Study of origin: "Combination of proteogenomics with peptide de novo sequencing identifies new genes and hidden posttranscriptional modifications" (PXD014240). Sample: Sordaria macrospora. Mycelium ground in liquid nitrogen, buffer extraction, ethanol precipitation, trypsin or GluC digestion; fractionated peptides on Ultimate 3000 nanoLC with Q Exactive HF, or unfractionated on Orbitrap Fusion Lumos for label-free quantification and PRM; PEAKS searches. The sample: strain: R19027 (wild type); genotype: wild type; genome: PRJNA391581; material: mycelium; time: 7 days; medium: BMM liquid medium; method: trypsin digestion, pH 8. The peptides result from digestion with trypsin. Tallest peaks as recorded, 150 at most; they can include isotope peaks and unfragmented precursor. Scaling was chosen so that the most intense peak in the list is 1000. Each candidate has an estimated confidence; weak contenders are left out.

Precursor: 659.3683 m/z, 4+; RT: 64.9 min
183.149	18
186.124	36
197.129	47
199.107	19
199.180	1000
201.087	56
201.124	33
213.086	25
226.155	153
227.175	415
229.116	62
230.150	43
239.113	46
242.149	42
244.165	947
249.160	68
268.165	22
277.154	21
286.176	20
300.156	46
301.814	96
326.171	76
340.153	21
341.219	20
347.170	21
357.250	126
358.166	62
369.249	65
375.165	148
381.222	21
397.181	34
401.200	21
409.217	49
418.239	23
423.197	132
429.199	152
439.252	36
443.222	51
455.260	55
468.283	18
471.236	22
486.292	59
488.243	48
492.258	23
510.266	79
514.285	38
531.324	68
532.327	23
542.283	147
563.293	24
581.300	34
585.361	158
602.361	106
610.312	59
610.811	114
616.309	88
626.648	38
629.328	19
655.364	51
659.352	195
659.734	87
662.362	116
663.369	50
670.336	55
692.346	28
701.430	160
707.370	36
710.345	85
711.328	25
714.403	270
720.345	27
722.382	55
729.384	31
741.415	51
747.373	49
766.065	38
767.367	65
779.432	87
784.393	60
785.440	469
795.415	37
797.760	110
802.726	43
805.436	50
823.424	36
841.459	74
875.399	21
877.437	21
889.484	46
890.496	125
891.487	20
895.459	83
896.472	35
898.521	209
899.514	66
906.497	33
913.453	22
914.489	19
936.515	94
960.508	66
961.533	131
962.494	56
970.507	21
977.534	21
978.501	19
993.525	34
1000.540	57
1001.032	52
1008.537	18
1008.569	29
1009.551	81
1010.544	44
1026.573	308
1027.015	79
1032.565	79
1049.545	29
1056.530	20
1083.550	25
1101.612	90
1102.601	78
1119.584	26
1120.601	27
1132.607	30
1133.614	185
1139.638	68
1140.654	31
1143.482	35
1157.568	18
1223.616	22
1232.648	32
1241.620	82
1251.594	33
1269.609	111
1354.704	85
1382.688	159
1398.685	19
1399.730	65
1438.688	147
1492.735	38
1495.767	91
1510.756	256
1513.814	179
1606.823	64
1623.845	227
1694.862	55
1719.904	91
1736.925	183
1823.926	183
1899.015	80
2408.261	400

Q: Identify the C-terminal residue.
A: Lysine, i.e. K.

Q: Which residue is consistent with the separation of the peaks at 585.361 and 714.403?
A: The gap equals 129.042 and corresponds to glutamate (E), which has a residue mass of 129.043.

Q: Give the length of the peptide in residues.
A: 24 residues.

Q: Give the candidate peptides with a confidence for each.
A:
* LLLGTHTAEGKPNYLQIAEVEIPK (confidence 0.99)

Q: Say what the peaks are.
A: 199.180 is a2, 244.165 is y2, 785.440 is y7, 227.175 is b2, 2408.261 is y22, 1026.573 is y9, 714.403 is y6, 898.521 is y8, 1736.925 is b16, 1513.814 is y13, 585.361 is y5, 226.155 is y2-H2O, 429.199 is int(AEVE), 375.165 is int(PNY), 357.250 is y3, 797.760 is b22^3, 936.515 is b9, 1495.767 is b14, 1719.904 is b16-NH3, 616.309 is int(PNYLQ), 1009.551 is y9-NH3, 1899.015 is y17, 841.459 is y15-NH3^2, 249.160 is int(YL-CO), 1399.730 is y12-NH3, 229.116 is int(EV), 486.292 is y4, 1000.540 is y18^2, 201.087 is int(AE), 409.217 is int(LGTH), 300.156 is int(AEV), 239.113 is int(TH), 242.149 is int(LQ), 439.252 is int(VEIP), 186.124 is int(GK), 993.525 is b10, 397.181 is int(GTHT), 201.124 is int(EV-CO), 1008.569 is y9-H2O, 1119.584 is y20^2, 277.154 is int(YL), 914.489 is y16^2, 468.283 is y4-H2O

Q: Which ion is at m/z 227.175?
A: m/z 227.175 is b2: the first 2 residues (LL), charge 1+.

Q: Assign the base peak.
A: The peak at m/z 199.180 is a2: the first 2 residues (LL), charge 1+, minus CO.